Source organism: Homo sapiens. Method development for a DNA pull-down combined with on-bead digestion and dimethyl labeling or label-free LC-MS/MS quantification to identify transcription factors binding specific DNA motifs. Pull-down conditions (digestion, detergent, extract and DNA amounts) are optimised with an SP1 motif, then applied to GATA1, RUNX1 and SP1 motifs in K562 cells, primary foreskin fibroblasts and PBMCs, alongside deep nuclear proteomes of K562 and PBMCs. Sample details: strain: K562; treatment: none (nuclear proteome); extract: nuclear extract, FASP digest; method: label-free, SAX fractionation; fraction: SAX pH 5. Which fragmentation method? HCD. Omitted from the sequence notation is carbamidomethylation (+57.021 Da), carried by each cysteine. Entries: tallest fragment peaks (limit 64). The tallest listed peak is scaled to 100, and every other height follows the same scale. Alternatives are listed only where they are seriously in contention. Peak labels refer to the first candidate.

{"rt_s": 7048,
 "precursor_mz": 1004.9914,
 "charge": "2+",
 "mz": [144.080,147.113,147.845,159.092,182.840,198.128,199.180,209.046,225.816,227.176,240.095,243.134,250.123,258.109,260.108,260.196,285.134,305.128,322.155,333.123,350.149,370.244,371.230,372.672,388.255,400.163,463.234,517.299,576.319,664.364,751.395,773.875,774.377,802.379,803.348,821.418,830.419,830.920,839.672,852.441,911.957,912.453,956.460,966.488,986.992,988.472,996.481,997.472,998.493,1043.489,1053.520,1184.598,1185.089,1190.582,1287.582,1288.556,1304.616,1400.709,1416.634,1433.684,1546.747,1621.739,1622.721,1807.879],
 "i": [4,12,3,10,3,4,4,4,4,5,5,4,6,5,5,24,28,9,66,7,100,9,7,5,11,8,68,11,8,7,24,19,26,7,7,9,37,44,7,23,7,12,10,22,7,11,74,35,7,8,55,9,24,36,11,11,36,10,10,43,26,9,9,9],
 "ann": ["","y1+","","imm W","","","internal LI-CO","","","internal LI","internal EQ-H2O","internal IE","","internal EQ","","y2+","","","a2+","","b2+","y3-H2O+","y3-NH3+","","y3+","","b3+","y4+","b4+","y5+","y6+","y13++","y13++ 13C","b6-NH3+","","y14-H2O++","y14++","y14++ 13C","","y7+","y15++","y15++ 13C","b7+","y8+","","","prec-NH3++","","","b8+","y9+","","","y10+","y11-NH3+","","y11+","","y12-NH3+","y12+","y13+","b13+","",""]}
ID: WYLIENHSNTSFEQLK
Reliability: 0.99
Share of listed intensity explained: 79%
Residues whose order the peaks leave open: none